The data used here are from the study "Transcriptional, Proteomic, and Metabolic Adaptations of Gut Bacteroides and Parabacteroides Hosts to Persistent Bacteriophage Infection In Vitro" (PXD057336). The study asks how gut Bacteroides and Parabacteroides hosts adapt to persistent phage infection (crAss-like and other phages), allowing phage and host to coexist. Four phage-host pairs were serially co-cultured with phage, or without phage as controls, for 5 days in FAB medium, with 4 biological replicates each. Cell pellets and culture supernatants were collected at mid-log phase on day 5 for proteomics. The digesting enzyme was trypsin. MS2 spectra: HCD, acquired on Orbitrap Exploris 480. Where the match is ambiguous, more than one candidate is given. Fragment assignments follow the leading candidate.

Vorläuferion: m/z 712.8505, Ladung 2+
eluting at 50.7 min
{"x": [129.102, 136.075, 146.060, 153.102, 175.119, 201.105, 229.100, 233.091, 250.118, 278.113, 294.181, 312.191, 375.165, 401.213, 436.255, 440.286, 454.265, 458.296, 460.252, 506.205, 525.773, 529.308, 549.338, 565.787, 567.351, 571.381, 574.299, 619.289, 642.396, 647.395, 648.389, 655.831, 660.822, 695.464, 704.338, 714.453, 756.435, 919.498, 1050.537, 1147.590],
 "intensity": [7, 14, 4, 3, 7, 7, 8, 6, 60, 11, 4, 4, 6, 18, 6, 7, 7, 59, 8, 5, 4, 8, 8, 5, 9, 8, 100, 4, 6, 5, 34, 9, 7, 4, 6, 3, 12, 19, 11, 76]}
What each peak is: 175.119 y1 +R, 401.213 y3 +PE, 529.308 y4 +K, 642.396 y5 +L, 756.435 y6 +N, 919.498 y7 +Y, 460.252 y7++, 1050.537 y8 +M, 525.773 y8++, 1147.590 y9 +P, 574.299 y9++, 655.831 y10++ +Y, 278.113 b2 +NY, 375.165 b3 +P, 506.205 b4 +M, 565.787 y9-NH3++, 250.118 a2, 704.338 precursor-NH3++, 201.105 internal PM-CO, 229.100 internal PM, 619.289 internal PMYNL, 136.075 imm. Y
Rank 1: NYPMYNLKPER
Reliability: 99%
Runners-up: none found
Modified residues: none
Chemical formula: C64H97N17O18S
Calculated monoisotopic mass: 1423.6918 Da
Bond coverage: 9 of 10
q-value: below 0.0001
Measured neutral mass: 1423.686 Da